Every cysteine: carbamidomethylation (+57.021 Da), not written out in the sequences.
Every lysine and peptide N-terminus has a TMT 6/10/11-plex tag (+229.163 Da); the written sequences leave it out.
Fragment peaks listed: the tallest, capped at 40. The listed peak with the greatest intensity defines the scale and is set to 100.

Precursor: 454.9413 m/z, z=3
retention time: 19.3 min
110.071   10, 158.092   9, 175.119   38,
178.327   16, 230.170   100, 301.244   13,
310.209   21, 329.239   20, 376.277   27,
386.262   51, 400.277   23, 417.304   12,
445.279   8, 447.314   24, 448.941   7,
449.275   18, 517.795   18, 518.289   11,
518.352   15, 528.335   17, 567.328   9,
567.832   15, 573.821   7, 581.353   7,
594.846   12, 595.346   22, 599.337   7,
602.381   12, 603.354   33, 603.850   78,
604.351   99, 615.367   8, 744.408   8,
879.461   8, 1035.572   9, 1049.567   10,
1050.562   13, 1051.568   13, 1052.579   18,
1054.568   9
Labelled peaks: 175.119 y1; 310.209 y3++; 517.795 y7++; 329.239 b1; 400.277 b2; 528.335 b3; 615.367 b4; 744.408 b5; 158.092 y1-NH3; 602.381 y3-NH3; 301.244 a1; 448.941 p-H2O+++; 230.170 intact tag
Top hit: VAQSESKR
Confidence in the match: 0.99
Not ruled out: nothing close
PTMs: only the fixed ones
Chemical formula: C52[13C]8H105N15[15N]2O18
Calculated mass: 1361.8033 Da
Precursor error: -0.9 ppm
Organism: Homo sapiens
Neutral mass: 1361.802 Da
Order taken from the database: S6-K7

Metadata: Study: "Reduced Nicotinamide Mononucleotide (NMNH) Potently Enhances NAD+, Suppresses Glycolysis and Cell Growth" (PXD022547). Sampled organism(s): Homo sapiens. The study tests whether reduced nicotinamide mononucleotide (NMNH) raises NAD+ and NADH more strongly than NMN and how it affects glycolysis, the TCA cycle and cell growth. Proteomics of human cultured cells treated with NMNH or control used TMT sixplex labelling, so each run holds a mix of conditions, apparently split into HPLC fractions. The sample: material: cultured cells. Proteolysis was carried out with trypsin. Instrument: Orbitrap Fusion Lumos (fragmentation by HCD).